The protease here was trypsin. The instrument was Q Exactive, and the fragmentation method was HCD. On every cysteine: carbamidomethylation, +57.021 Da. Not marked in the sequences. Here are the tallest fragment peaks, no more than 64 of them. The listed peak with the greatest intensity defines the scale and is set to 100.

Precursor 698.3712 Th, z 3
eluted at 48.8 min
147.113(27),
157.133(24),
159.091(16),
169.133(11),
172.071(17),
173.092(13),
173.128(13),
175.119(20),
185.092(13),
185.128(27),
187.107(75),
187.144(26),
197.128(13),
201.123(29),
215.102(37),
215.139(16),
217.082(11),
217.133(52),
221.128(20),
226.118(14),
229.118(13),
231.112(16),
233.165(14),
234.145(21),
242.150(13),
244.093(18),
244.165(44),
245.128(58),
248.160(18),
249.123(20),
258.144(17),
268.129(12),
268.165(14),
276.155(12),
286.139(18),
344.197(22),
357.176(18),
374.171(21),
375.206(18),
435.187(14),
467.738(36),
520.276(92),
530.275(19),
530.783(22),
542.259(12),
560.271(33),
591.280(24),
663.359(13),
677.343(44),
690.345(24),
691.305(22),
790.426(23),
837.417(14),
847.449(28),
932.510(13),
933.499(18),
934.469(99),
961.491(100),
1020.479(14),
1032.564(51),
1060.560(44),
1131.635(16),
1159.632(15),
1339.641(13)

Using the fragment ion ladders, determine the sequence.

The precursor is at m/z 698.3712, its charge is 3+, and its neutral mass is 2092.092 Da.

y ladder, read from the C-terminal end, beginning with water plus a proton (19.018):
y1 147.113: +128.095 = K
y2 244.165: +97.052 = P
y3 375.206: +131.041 = M
y5 591.280: +216.074 = a gap, perhaps D + T, or E + S
y6 690.345: +99.065 = V
y7 837.417: +147.072 = F
y8 934.469: +97.052 = P
From the last y ion to the whole peptide (MH+): 1158.63 = an unassigned stretch

The b series is read from the N-terminus and starts from a proton (1.007):
b ion 530.275: +529.268 = an unassigned stretch
b ion 677.343: +147.068 = F
b ion 790.426: +113.083 = L/I
b ion 847.449: +57.023 = G
b ion 961.491: +114.042 = N
b ion 1060.560: +99.069 = V
b ion 1159.632: +99.072 = V

Putting the steps together: [529.268]FLGNVVPFV[216.074]MPK. This is not a full sequence. I and L are not distinguished.

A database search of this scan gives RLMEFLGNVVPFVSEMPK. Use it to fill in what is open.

529.268 = RLME (calculated 529.268)
216.074 = SE (calculated 216.075)
Calculated mass 2092.085 Da; observed 2092.092 Da.

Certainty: 99%
Peak annotations: 147.11 y1 | 244.17 y2 | 344.20 int VPF | 374.17 int LME | 375.21 y3 | 467.74 y8(2+) | 530.28 b4 | 530.78 b9(2+) | 560.27 int PFVSE | 591.28 y5 | 677.34 b5 | 690.35 y6 | 790.43 b6 | 837.42 y7 | 847.45 b7 | 933.50 a8 | 934.47 y8 | 961.49 b8 | 1032.56 a9 | 1060.56 b9 | 1131.64 a10 | 1159.63 b10